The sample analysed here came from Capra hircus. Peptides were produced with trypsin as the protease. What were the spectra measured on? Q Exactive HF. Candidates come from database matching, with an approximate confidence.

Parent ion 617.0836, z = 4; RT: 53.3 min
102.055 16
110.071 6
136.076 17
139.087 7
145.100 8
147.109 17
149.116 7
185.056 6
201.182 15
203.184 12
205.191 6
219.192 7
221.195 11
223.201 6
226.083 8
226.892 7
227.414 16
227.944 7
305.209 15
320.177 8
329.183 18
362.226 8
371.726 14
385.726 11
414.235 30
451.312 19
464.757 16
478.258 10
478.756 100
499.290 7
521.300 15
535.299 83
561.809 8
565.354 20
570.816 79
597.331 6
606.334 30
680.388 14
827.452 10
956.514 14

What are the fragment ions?
451.312	y1
565.354	y2
680.388	y3
362.226	b1
499.290	b2
329.183	b4^2+
385.726	b5^2+
827.452	b6
414.235	b6^2+
956.514	b7
478.756	b7^2+
535.299	b8^2+
570.816	b9^2+
606.334	b10^2+
320.177	b4-H2O^2+
561.809	b9-H2O^2+
597.331	b10-H2O^2+
102.055	imm. E
110.071	imm. H
305.209	cleaved tag

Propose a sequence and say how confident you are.
[iTRAQ8plex]-GHTGIGELAAALNEFDNK[iTRAQ8plex]
Assignment confidence: high
Other candidates: nothing close

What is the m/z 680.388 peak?
The peak at m/z 680.388 comes from y3, that is, the last 3 residues (DNK), charge 1+.

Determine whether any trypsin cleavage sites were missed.
Count: 0.